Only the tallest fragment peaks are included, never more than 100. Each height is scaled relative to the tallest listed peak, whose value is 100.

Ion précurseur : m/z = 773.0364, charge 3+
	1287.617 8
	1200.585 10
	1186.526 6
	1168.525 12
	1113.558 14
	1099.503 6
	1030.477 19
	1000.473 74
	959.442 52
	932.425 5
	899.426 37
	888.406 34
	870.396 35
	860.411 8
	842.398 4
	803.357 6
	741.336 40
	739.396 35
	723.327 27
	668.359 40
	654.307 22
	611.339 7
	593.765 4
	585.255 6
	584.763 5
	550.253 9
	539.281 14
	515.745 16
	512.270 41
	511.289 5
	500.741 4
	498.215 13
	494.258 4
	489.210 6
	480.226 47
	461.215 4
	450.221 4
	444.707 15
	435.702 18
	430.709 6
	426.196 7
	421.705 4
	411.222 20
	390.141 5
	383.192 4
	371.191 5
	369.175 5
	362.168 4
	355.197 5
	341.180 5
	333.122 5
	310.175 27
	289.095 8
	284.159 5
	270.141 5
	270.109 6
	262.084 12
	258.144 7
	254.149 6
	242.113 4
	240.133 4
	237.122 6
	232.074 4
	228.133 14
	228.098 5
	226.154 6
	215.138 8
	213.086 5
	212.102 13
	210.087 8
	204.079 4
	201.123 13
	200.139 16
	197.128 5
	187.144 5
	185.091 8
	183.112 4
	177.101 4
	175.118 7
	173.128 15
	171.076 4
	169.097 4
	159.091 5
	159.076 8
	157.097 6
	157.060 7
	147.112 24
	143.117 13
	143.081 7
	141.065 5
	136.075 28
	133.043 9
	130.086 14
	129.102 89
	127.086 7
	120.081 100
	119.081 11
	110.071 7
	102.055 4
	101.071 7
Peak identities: y_1 (147.112) | y_2 (310.175) | y_3 (411.222) | y_4 (512.270) | y_5 (611.339) | y_6 (668.359) | y_7 (739.396) | y_8 (899.426) | y_8^2 (450.221) | y_9 (1000.473) | y_9^2 (500.741) | y_10 (1113.558) | y_11 (1200.585) | y_12 (1287.617) | b_1 (157.097) | b_2 (254.149) | b_3 (369.175) | b_4 (426.196) | b_5 (539.281) | b_6 (654.307) | b_7 (741.336) | b_8 (888.406) | b_9 (959.442) | b_10 (1030.477) | y_1-NH3 (130.086) | y_4-H2O (494.258) | b_7-H2O (723.327) | b_8-H2O (870.396) | b_11-H2O (1099.503) | b_12-H2O (1186.526) | a_1 (129.102) | a_2 (226.154) | a_3 (341.180) | a_5 (511.289) | a_8 (860.411) | internal AS-H2O (141.065) | internal AA (143.081) | internal AS (159.076) | internal SI-CO (173.128) | internal SI-H2O (183.112) | internal PD-CO (185.091) | internal IT-CO (187.144) | internal IT-H2O (197.128) | internal SI (201.123) | internal C(cam)A-CO (204.079) | internal PD (213.086) | internal IT (215.138) | internal AGV (228.133) | internal C(cam)A (232.074) | internal GVT-H2O (240.133) | internal GVT (258.144) | internal TC(cam) (262.084) | internal PDG (270.109) | internal C(cam)AG (289.095) | internal TC(cam)A (333.122) | internal PDGL (383.192) | internal TC(cam)AG (390.141) | internal PDGLD (498.215) | imm F (120.081) | imm C(cam) (133.043) | imm Y (136.075)
Hits:
1. (cam)-VPDGLDSFAASSITC(cam)AGVTTYK | 0.75
2. something unlisted | 0.25
Measured neutral mass: 2316.087 Da

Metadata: Proteolysis: trypsin. Fragment spectra were generated by HCD and measured on Q Exactive HF.